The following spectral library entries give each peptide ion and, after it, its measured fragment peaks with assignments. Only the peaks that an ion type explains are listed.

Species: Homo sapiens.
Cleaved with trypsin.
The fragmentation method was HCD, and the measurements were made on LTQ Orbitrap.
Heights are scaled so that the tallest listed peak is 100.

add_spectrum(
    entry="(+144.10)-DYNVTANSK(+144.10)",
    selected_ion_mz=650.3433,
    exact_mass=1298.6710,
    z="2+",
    mz=[136.075, 145.108, 260.137, 291.215, 378.248, 395.203, 423.200, 475.264, 492.290, 509.250, 537.244, 563.328, 608.318, 636.312, 641.340, 641.834, 646.363, 647.350, 664.376, 719.348, 763.449],
    intensity=[5, 13, 32, 46, 62, 6, 13, 15, 58, 14, 88, 42, 16, 43, 32, 44, 9, 9, 100, 15, 15],
    ann=["immonium Y", "intact tag", "b1", "y1", "y2", "a2", "b2", "y3-NH3", "y3", "a3", "b3", "y4", "a4", "b4", "precursor-H2O++", "precursor-NH3++", "y5-H2O", "y5-NH3", "y5", "b5-H2O", "y6"]
)
P(correct): 0.99

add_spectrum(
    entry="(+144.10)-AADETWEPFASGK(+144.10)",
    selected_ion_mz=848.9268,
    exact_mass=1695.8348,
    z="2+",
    mz=[120.080, 145.108, 291.215, 348.237, 402.211, 435.268, 506.307, 531.255, 614.292, 632.301, 653.373, 750.427],
    intensity=[14, 22, 69, 37, 100, 49, 26, 22, 17, 13, 8, 48],
    ann=["immonium F", "intact tag", "y1", "y2", "b3", "y3", "y4", "b4", "b5-H2O", "b5", "y5", "y6"]
)
P(correct): 0.99

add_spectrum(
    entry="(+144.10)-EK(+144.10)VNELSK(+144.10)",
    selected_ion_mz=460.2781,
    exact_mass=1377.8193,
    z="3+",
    mz=[145.107, 246.155, 273.676, 274.150, 291.213, 323.211, 360.234, 378.245, 380.232, 436.239, 444.753, 454.275, 454.605, 491.329, 501.292, 553.344, 602.361, 615.356, 620.372, 734.414, 759.458],
    intensity=[29, 7, 8, 9, 31, 9, 8, 100, 64, 8, 73, 26, 42, 43, 16, 13, 16, 9, 12, 11, 8],
    ann=["intact tag", "a1", "b2++", "b1", "y1", "b3++", "y2-H2O", "y2", "b4++", "b5-NH3++", "b5++", "precursor-H2O+++", "precursor-NH3+++", "y3", "b6++", "y7++", "y4-H2O", "int K(+144.10)VNE", "y4", "y5", "b4"]
)
P(correct): 0.99